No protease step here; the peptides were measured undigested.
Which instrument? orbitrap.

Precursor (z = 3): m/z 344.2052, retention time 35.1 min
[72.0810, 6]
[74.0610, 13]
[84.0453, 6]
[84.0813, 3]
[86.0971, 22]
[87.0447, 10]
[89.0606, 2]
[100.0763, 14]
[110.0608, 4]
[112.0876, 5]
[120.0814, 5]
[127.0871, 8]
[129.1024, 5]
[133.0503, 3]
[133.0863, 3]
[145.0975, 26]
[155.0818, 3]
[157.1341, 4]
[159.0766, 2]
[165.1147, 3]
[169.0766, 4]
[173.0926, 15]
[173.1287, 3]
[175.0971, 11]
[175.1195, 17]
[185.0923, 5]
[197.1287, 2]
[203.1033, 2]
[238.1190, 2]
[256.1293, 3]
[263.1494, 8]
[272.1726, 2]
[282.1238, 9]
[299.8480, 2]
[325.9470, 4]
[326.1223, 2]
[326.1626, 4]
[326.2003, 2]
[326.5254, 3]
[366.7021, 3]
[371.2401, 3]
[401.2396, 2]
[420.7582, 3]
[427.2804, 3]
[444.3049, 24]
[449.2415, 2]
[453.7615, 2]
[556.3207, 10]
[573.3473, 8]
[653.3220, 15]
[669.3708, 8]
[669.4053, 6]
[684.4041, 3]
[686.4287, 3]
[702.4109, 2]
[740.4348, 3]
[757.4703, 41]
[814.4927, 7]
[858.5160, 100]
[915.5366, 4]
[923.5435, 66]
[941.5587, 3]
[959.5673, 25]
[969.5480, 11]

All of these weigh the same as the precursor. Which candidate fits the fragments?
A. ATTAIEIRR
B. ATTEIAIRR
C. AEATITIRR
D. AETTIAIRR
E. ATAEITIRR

A, ATTAIEIRR. For the b and y ions, the match counts are 8 for A, 6 for B, 3 for C, 3 for D and 5 for E.

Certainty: 0.99
Fragment annotation: 175.12 (y1); 444.30 (y3); 573.35 (y4); 686.43 (y5); 757.47 (y6); 858.52 (y7); 959.57 (y8); 173.09 (b2); 427.28 (y3-NH3); 556.32 (y4-NH3); 669.41 (y5-NH3); 420.76 (y7-H2O²⁺); 941.56 (y8-H2O); 155.08 (b2-H2O); 256.13 (b3-H2O); 145.10 (a2); 185.09 (int(TT-H2O)); 203.10 (int(TT)); 74.06 (imm. T); 84.05 (imm. E-H2O); 86.10 (imm. L/I); 112.09 (imm. R-NH3)